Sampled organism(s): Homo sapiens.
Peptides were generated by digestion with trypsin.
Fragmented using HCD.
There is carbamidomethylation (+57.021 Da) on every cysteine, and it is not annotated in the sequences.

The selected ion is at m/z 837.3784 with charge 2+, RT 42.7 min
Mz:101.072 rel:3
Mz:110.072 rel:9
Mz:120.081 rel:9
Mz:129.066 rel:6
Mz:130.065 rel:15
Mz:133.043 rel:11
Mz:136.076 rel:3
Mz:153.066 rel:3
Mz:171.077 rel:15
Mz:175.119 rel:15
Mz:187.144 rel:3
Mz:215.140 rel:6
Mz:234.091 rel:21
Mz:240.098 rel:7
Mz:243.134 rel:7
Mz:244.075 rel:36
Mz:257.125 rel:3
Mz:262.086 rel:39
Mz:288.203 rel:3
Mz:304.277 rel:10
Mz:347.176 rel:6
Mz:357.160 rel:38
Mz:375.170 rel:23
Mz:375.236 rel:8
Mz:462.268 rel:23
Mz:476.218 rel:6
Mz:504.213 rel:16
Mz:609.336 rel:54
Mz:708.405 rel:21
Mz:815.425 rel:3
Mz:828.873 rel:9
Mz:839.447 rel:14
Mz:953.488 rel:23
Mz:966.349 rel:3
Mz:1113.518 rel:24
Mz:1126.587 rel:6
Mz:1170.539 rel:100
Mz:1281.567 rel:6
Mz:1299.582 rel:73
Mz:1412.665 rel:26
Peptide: CTIEGCNMVFSSLR [almost certain]
Mods: only the fixed ones
Formula: C68H112N20O23S3
Calculated mass: 1672.7371 Da
Matched intensity: 87%
Backbone bonds with an ion: 12 of 13
Observed mass: 1672.742 Da
Stretches of unproven order: C1-T2
Peak identities: 120.081 Imm-F | 133.043 a1 | 175.119 y1 | 187.144 internal TI-CO | 215.140 internal TI | 234.091 a2 | 243.134 internal IE | 244.075 b2-H2O | 262.086 b2 | 288.203 y2 | 347.176 a3 | 357.160 b3-H2O | 375.170 b3 | 375.236 y3 | 462.268 y4 | 476.218 a4 | 504.213 b4 | 609.336 y5 | 708.405 y6 | 839.447 y7 | 953.488 y8 | 966.349 b8 | 1113.518 y9 | 1170.539 y10 | 1281.567 y11-H2O | 1299.582 y11 | 1412.665 y12